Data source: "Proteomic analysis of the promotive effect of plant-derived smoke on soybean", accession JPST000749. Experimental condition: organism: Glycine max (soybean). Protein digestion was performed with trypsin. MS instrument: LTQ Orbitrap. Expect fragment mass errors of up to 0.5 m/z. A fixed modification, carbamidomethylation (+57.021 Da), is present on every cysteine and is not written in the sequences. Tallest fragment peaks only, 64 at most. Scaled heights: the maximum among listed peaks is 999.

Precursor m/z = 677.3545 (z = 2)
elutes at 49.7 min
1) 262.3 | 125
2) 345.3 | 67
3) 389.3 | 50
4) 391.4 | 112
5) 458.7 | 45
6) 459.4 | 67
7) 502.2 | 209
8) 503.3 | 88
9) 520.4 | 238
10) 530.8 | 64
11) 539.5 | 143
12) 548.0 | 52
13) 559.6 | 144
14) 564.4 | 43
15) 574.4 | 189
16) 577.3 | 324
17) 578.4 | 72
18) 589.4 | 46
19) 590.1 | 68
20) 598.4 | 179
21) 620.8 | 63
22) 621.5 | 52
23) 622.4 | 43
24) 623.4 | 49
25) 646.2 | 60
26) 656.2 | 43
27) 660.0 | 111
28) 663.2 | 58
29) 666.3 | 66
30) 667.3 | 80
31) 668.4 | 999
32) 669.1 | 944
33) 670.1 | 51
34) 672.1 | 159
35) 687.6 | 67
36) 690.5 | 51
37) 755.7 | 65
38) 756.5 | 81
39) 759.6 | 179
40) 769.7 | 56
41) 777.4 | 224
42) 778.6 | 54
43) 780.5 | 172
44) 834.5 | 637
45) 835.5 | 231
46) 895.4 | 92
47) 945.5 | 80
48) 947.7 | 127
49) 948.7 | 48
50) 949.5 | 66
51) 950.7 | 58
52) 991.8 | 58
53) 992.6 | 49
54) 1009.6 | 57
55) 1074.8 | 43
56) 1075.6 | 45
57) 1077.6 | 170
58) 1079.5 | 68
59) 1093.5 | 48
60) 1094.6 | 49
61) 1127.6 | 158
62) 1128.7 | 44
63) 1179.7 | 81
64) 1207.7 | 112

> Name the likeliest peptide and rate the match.
YIQDFIDALQK (99%)

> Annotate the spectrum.
y4 = 459.4; b4-H2O = 502.2; b4 = 520.4; y9²⁺ = 539.5; y5 = 574.4; b5 = 667.3; prec-H2O²⁺ = 668.4; b6 = 780.5; y7 = 834.5; y7+i = 835.5; b7 = 895.4; y9 = 1077.6; b9 = 1079.5; a10 = 1179.7; b10 = 1207.7

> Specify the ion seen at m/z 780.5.
The peak at m/z 780.5 is b6: the first 6 residues (YIQDFI), charge 1+.

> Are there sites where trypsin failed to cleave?
It has none.